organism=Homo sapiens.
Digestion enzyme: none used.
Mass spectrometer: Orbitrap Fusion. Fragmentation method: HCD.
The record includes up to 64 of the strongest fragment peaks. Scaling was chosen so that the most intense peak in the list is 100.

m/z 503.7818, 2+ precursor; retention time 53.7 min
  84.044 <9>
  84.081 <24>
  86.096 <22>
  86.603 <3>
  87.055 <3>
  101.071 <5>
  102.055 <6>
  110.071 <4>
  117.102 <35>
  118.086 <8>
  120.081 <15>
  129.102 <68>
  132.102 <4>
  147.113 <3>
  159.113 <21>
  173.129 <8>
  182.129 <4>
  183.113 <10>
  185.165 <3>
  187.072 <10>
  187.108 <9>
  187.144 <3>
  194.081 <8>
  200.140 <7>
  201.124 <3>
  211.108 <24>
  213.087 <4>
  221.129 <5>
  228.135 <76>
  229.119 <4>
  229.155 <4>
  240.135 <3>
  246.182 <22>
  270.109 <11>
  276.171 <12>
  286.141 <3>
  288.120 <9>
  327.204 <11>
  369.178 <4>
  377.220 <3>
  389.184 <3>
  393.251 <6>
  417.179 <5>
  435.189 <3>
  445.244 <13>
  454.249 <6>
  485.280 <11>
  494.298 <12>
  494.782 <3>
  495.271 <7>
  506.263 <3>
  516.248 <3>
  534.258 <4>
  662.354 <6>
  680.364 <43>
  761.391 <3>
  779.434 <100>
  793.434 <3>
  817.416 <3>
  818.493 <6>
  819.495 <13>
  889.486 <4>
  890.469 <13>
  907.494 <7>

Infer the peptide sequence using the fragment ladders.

Precursor (2+) at m/z 503.7818: neutral mass 1005.549 Da.

y ions: C-terminus first, starting mass water plus a proton (19.018):
y1 118.086: +99.068 = V
y2 246.182: +128.096 = K
y3 393.251: +147.069 = F
y4 494.298: +101.047 = T
y? 680.364: +186.066 = maybe W, or A + D, or E + G; order not shown
y? 779.434: +99.070 = V
y? 907.494: +128.060 = Q
The whole peptide (MH+) lies 99.06 above the last y ion, matching V

b ladder, read from the N-terminal end, beginning with a proton (1.007):
b2 228.135: +227.128 = maybe A + R, or L/I + N, or Q + V; order not shown
b3 327.204: +99.069 = V
b? 761.391: +434.187 = a gap that this step does not resolve
b? 889.486: +128.095 = K
Gap from the last b ion to MH+ - H2O: 99.06 = V

These singly charged ions give only part of the sequence: VQV<186.066>TFKV.

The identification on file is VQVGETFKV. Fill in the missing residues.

186.066: GE, 186.064 by calculation
Total: 1005.549 Da calculated, 1005.549 Da from the precursor.

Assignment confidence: confident, 99%
Assigned peaks: 779.43 y7, 228.14 b2, 680.36 y6, 211.11 b2-NH3, 84.08 immonium K-NH3, 246.18 y2, 120.08 immonium F, 890.47 y8-NH3, 445.24 b8++, 276.17 int. FK, 494.30 y4, 327.20 b3, 270.11 int. GET-H2O, 187.07 int. GE, 84.04 immonium E-H2O, 288.12 int. GET, 118.09 y1, 200.14 a2, 907.49 y8, 495.27 prec-NH3++, 662.35 y6-H2O, 454.25 y8++, 393.25 y3, 102.06 immonium E, 101.07 immonium Q, 889.49 b8, 229.16 y2-NH3, 761.39 b7, 506.26 int. ETFK, 286.14 int. VGE, 494.78 prec-H2O++, 377.22 int. TFK, 435.19 int. GETF